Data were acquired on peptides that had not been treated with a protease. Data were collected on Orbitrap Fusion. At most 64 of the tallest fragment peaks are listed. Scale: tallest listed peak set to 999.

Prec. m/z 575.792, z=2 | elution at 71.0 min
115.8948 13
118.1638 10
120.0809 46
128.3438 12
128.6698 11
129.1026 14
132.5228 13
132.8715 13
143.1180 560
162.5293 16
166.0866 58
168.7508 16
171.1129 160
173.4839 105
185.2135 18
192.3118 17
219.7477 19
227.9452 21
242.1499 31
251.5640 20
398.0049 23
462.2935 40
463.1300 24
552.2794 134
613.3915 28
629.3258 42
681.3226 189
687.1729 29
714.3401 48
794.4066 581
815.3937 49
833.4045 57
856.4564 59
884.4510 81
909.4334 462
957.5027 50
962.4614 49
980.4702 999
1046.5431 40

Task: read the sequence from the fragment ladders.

The neutral mass is 1149.569 Da for the 2+ precursor at m/z 575.792.

y series from the C-terminal end, starting value H2O + H+ (19.018):
y1 166.0866: +147.0688 = F
y 552.2794: +386.1928 = residues left unassigned
y 681.3226: +129.0432 = E
y 794.4066: +113.0840 = L/I
y 909.4334: +115.0268 = D
y 980.4702: +71.0368 = A
From the last y ion up to MH+: 170.11 = possibly A + V, or G + L/I (order not shown)

b ladder as read from the N-terminus, with a proton (1.007) as the base:
b2 171.1129: +170.1056 = possibly A + V, or G + L/I (order not shown)
b3 242.1499: +71.0370 = A
b 884.4510: +642.3011 = residues left unassigned
How far from the last b ion to MH+ minus water? 248.12 = possibly F + T (order not shown)

b 884.4510 plus y 552.2794 differs from the neutral mass plus two protons by 285.15 = possibly E + R, or V + W (order not shown)
b 884.4510 plus y 166.0866 differs from the neutral mass plus two protons by 101.05 = T

Together the steps give <170.1056>ADLE<285.15>TF, with each open stretch written as its mass. L stands for leucine or isoleucine, which have the same mass.

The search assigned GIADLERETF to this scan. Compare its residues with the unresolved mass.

170.1056 = GI (calculated 170.106)
285.15 = RE (calculated 285.144)
Total: 1149.567 Da calculated, 1149.569 Da from the precursor.

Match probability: 0.99
Assigned peaks: 166.0866 is y1, 552.2794 is y4, 681.3226 is y5, 794.4066 is y6, 909.4334 is y7, 980.4702 is y8, 171.1129 is b2, 242.1499 is b3, 884.4510 is b8, 962.4614 is y8-H2O, 143.1180 is a2, 856.4564 is a8, 120.0809 is immonium F